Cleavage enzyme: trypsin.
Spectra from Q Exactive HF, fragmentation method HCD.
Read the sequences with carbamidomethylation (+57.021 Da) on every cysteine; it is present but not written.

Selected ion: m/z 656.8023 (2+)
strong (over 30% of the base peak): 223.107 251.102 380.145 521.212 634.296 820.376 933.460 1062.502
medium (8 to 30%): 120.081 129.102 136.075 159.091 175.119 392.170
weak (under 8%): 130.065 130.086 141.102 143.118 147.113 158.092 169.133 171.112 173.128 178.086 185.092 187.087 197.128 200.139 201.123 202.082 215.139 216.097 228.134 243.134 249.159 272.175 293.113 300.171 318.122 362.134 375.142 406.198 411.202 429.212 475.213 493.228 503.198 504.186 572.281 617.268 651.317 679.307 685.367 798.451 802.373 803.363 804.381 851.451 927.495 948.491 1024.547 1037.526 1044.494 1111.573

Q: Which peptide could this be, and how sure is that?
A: SYELWLEGCR [almost certain, 99%]

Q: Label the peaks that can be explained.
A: y1 175.119, y3 392.170, y4 521.212, y5 634.296, y6 820.376, y7 933.460, y8 1062.502, b2 251.102, b3 380.145, b4 493.228, b5 679.307, y1-NH3 158.092, y2-NH3 318.122, y3-NH3 375.142, y4-H2O 503.198, y4-NH3 504.186, y5-NH3 617.268, y6-H2O 802.373, y8-H2O 1044.494, b3-H2O 362.134, b4-H2O 475.213, a2 223.107, a5 651.317, internal-EL-CO 215.139, internal-EL 243.134, internal-LW-CO 272.175, internal-YE 293.113, internal-LW 300.171, internal-YEL 406.198, internal-ELW-H2O 411.202, internal-ELW 429.212, imm Y 136.075, imm W 159.091

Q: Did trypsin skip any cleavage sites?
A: The peptide contains none.

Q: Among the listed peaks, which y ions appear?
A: y1, y3, y4, y5, y6, y7 and y8.

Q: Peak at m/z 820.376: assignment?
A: m/z 820.376 is identified as y6, representing the last 6 residues (WLEGCR), charge 1+.